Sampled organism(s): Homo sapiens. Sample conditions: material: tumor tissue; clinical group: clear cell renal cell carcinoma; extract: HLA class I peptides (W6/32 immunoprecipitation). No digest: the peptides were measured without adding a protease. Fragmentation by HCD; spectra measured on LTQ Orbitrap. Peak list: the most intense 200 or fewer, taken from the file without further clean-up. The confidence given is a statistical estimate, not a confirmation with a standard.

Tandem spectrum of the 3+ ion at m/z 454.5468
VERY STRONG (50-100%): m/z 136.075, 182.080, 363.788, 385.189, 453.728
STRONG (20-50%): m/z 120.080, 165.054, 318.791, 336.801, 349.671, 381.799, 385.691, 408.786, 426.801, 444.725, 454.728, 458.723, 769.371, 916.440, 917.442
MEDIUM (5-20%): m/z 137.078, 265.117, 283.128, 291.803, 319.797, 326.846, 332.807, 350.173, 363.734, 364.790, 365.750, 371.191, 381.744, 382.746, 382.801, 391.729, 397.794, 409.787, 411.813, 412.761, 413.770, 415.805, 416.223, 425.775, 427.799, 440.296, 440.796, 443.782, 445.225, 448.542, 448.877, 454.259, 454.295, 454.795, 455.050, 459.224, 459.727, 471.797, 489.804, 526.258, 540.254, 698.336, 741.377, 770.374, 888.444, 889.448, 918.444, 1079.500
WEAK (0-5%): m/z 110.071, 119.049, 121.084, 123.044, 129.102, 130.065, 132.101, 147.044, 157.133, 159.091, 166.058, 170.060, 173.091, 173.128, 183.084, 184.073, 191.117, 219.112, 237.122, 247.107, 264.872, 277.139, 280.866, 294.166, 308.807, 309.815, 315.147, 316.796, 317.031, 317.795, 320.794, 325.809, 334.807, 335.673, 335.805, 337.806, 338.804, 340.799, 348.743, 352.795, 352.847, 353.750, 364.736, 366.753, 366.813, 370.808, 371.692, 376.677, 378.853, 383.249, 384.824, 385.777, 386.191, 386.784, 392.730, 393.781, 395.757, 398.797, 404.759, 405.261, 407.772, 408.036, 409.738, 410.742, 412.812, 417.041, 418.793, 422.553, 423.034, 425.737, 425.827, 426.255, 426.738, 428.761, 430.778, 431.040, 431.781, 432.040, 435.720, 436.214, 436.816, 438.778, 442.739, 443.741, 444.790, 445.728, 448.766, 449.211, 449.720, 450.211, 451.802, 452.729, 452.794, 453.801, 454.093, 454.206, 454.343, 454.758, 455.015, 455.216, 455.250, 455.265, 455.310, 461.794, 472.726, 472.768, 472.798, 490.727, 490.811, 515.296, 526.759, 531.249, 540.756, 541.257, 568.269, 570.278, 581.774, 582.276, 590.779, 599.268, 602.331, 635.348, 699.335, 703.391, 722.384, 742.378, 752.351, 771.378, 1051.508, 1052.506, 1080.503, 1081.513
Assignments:
y1 182.080
y2 283.128
b2 294.166
b4 570.278
b5 698.336
b5++ 349.671
b6 769.371
b6++ 385.189
b7 916.440
b7++ 458.723
b8 1079.500
b8++ 540.254
b9++ 590.779
y2-H2O 265.117
b2-NH3 277.139
b6-NH3 752.351
b6-NH3++ 376.677
b7-H2O++ 449.720
b8-H2O++ 531.249
b9-H2O++ 581.774
a6 741.377
a7 888.444
a8 1051.508
p-H2O+++ 448.542
AF-CO internal 191.117
AF internal 219.112
Imm-H 110.071
Imm-F 120.080
Imm-Y 136.075
Imm-F M+1 121.084
Imm-Y M+1 137.078
y1 M+1 183.084
b5++ M+1 350.173
b6++ M+1 385.691
b6++ M+2 386.191
p-H2O+++ M+1 448.877
p-H2O+++ M+2 449.211
b7++ M+1 459.224
b7++ M+2 459.727
b8++ M+1 540.756
b8++ M+2 541.257
b9-H2O++ M+1 582.276
b5 M+1 699.335
a6 M+1 742.378
b6 M+1 770.374
b6 M+2 771.378
a7 M+1 889.448
b7 M+1 917.442
b7 M+2 918.444
a8 M+1 1052.506
b8 M+1 1080.503
b8 M+2 1081.513
Peptide call: HRFEQAFYTY 0.99
Modifications: none
Elemental formula: C65H84N16O17
Calculated monoisotopic mass: 1360.6200 Da
Precursor mass error: -1.1 ppm
Explained intensity: 40%
Backbone bonds with an ion: 7 of 9
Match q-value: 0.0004
Precursor neutral mass: 1360.619 Da